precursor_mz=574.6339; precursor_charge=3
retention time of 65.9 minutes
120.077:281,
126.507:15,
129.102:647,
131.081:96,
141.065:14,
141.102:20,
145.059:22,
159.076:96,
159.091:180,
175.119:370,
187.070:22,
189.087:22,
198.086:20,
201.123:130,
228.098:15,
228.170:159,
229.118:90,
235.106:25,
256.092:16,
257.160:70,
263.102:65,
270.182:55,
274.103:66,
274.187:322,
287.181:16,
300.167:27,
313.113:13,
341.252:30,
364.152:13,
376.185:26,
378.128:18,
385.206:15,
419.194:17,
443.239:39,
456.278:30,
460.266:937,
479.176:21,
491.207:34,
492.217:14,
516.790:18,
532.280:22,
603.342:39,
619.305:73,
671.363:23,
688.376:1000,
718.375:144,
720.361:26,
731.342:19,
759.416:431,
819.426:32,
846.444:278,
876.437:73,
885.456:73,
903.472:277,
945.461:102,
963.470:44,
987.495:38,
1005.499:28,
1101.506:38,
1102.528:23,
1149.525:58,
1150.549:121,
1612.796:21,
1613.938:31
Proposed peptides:
1. VKLDFDTGSADLWVR, 0.95
2. KVLDFDTGSADLWVR, 0.05
Calculated mass: 1720.8784 Da | Error: +0.8 ppm | Source protein: Peptidase A1 domain-containing protein (SMACR_07843, A0A8S8ZLD4) | Position in protein: 130-144 | Observed mass: 1720.880 Da | Order taken from the database: V1-K2
Fragment matches (best match):
120.077:281 <?>,
126.507:15 <?>,
129.102:647 <?>,
131.081:96 <TG-CO internal>,
141.065:14 <TG-H2O internal>,
141.102:20 <?>,
145.059:22 <GS internal>,
159.076:96 <TG internal>,
159.091:180 <imm. W>,
175.119:370 <y1>,
187.070:22 <AD internal>,
189.087:22 <?>,
198.086:20 <?>,
201.123:130 <LD-CO internal>,
228.098:15 <?>,
228.170:159 <b2>,
229.118:90 <LD internal>,
235.106:25 <DF-CO internal>,
256.092:16 <DTG-H2O internal>,
257.160:70 <y2-NH3>,
263.102:65 <DF internal>,
270.182:55 <?>,
274.103:66 <DTG internal>,
274.187:322 <y2>,
287.181:16 <y4²⁺>,
300.167:27 <?>,
313.113:13 <?>,
341.252:30 <b3>,
364.152:13 <FDT internal>,
376.185:26 <LDF internal>,
378.128:18 <DFD internal>,
385.206:15 <?>,
419.194:17 <?>,
443.239:39 <y3-NH3>,
456.278:30 <b4>,
460.266:937 <y3>,
479.176:21 <DFDT internal>,
491.207:34 <?>,
492.217:14 <?>,
516.790:18 <?>,
532.280:22 <?>,
603.342:39 <b5>,
619.305:73 <?>,
671.363:23 <y5-NH3>,
688.376:1000 <y5>,
718.375:144 <b6>,
720.361:26 <?>,
731.342:19 <?>,
759.416:431 <y6>,
819.426:32 <b7>,
846.444:278 <y7>,
876.437:73 <b8>,
885.456:73 <y8-H2O>,
903.472:277 <y8>,
945.461:102 <b9-H2O>,
963.470:44 <b9>,
987.495:38 <y9-NH3>,
1005.499:28 <?>,
1101.506:38 <?>,
1102.528:23 <y10-NH3>,
1149.525:58 <b11>,
1150.549:121 <?>,
1612.796:21 <?>,
1613.938:31 <?>

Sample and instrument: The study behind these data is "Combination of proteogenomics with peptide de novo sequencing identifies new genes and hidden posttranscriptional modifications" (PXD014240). The sample comes from Sordaria macrospora. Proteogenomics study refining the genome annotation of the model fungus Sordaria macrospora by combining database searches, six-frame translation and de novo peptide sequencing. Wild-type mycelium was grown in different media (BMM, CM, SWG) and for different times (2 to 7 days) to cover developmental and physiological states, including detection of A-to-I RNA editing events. Experimental condition: strain: R19027 (wild type); genotype: wild type; genome: PRJNA391581; material: mycelium; time: 7 days; medium: BMM liquid medium; method: trypsin digestion, pH 8. The digesting enzyme was trypsin.